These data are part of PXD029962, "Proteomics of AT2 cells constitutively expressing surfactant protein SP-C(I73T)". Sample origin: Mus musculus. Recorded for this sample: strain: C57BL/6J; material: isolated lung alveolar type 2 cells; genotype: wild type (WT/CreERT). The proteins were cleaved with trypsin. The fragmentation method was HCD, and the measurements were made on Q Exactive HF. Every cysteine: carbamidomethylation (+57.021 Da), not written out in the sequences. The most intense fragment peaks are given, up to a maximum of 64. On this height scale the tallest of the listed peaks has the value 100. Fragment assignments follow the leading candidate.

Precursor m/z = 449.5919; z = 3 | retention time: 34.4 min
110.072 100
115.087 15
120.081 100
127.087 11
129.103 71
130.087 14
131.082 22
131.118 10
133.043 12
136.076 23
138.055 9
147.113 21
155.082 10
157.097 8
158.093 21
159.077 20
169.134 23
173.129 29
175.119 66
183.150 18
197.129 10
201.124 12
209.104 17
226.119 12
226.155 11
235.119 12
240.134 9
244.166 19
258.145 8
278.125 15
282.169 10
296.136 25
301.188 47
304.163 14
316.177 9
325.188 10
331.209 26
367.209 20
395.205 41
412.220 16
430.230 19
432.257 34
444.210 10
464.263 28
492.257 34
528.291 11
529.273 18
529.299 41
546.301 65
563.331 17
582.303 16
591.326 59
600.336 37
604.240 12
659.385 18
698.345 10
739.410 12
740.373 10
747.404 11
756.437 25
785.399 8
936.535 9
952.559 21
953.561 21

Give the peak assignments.
imm H 110.07, y1-NH3 158.09, y1 175.12, b3-H2O 240.13, b3 258.15, int(SAH-H2O) 278.13, int(SAH) 296.14, int(PLN) 325.19, y3 331.21, a4 367.21, b4 395.21, y4 432.26, a5 464.26, b5 492.26, y5-H2O 528.29, y5-NH3 529.27, y5 546.30, a6 563.33, b6 591.33, y6 659.39, y7-NH3 739.41, y7 756.44, y9 952.56, y9 13C 953.56

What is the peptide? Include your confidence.
VSAHPVPLNTGVR, near certain